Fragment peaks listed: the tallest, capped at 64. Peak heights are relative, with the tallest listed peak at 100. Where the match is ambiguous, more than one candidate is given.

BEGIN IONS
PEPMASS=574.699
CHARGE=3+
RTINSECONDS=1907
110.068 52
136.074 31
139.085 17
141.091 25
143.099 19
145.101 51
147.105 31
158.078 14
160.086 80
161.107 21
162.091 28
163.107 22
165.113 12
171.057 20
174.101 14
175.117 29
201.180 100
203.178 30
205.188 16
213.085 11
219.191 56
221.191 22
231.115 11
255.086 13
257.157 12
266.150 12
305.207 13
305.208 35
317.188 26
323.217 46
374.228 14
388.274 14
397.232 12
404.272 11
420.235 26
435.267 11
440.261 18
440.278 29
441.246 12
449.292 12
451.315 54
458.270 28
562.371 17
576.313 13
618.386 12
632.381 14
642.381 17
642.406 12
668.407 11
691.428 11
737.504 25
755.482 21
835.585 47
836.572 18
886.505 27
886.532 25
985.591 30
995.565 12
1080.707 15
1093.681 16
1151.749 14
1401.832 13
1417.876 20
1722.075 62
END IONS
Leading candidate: [iTRAQ8plex]-K[iTRAQ8plex]VMLALPSVR
Match confidence: very strong
Next best: n/a
Molecular formula: C64[13C]14H140N20[15N]2O18S
Calculated mass: 1721.0847 Da
Intensity explained: 17%
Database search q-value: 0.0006
Taxon: Mus musculus
Precursor neutral mass: 1721.075 Da
Order not shown by the fragments: P7-V9
Peak annotations: 175.117 -> y1 | 257.157 -> y2-NH3 | 440.261 -> y4-H2O | 441.246 -> y4-NH3 | 458.270 -> y4 | 642.406 -> y6 | 737.504 -> b1 | 755.482 -> y7 | 836.572 -> b2 | 886.505 -> y8 | 985.591 -> y9 | 1080.707 -> b4 | 1151.749 -> b5

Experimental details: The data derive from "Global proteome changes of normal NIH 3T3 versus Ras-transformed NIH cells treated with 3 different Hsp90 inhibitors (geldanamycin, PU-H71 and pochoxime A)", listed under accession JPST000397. The specimen is from Mus musculus. Recorded for this sample: material: cultured fibroblast cells; time: 24 h treatment; medium: DMEM with 10% fetal bovine serum; mixed in run: normal NIH-3T3 and Ras-transformed NIH-3T3 cells treated with vehicle (DMSO), geldanamycin, PU-H71 or pochoxime A. Peptides were produced with trypsin as the protease. Note that the instrument was TripleTOF 5600.